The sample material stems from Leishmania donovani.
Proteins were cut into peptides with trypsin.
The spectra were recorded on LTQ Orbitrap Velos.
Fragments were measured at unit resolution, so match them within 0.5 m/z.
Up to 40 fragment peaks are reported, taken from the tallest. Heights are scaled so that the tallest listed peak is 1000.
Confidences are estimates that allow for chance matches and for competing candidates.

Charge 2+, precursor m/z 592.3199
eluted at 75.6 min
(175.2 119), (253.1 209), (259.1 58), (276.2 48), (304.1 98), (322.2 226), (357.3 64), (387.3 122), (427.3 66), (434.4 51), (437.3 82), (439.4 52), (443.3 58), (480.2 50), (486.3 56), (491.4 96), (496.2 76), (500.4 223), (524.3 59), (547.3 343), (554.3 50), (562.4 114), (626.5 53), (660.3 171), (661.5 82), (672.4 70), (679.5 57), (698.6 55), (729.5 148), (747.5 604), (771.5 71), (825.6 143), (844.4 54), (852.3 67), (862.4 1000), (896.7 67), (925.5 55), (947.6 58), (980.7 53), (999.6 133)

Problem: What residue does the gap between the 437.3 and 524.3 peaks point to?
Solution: The residue matching the gap of 87.0 is serine (S), residue mass 87.0.

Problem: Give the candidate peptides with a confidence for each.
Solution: ALHDSLC[+57.0215]VIR, firm, 99%

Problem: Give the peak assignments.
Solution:
862.4	y7
747.5	y6
547.3	y4
322.2	b3
500.4	y8^2+
660.3	y5
729.5	y6-H2O
999.6	y8
387.3	y3
175.2	y1
304.1	b3-H2O
491.4	y8-H2O^2+
437.3	b4
661.5	y5 13C
524.3	b5
844.4	y7-H2O

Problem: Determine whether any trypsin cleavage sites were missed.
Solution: No missed cleavages.

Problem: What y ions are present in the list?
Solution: y1, y3, y4, y5, y6, y7 and y8.

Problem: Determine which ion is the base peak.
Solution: m/z 862.4: y7, the last 7 residues (DSLCVIR), charge 1+.

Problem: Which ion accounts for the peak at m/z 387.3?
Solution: m/z 387.3: y3, the last 3 residues (VIR), charge 1+.